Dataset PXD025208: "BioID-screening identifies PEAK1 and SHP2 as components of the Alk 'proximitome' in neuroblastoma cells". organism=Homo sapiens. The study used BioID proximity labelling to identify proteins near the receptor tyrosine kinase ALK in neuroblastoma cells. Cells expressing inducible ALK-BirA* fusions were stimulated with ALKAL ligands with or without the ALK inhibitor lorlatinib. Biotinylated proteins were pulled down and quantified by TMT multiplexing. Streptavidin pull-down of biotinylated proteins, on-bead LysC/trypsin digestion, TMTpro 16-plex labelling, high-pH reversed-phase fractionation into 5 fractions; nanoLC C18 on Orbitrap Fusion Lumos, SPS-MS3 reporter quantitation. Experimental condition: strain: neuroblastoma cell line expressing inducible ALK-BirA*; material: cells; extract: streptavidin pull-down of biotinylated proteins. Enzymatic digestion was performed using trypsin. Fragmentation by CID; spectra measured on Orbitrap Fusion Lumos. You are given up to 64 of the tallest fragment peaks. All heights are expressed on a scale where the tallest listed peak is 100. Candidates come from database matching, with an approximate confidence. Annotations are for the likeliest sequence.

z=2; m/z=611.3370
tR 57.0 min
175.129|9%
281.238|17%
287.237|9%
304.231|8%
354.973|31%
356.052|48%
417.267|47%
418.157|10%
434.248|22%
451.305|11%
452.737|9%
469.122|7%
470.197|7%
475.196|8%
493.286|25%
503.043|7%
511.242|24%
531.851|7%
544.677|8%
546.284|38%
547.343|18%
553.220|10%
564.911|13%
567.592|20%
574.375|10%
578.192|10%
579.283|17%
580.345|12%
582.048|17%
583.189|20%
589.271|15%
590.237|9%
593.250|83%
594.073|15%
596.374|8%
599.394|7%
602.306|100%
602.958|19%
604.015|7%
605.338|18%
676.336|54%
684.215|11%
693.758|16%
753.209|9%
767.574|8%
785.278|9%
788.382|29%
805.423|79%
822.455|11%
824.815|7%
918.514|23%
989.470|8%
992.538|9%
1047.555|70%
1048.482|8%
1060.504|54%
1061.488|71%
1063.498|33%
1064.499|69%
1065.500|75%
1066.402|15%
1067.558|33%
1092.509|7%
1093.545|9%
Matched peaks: 546.284 = y4; 434.248 = b1; 547.343 = b2; 805.423 = b4; 918.514 = b5; 1047.555 = b6
Call: [TMTpro]-ELEELER
ID confidence: 40%
Other candidates: [TMTpro]-EIEEIER, probability 40%; [TMTpro]-EIEELER, probability 20%
Mass alone cannot separate the I and L versions.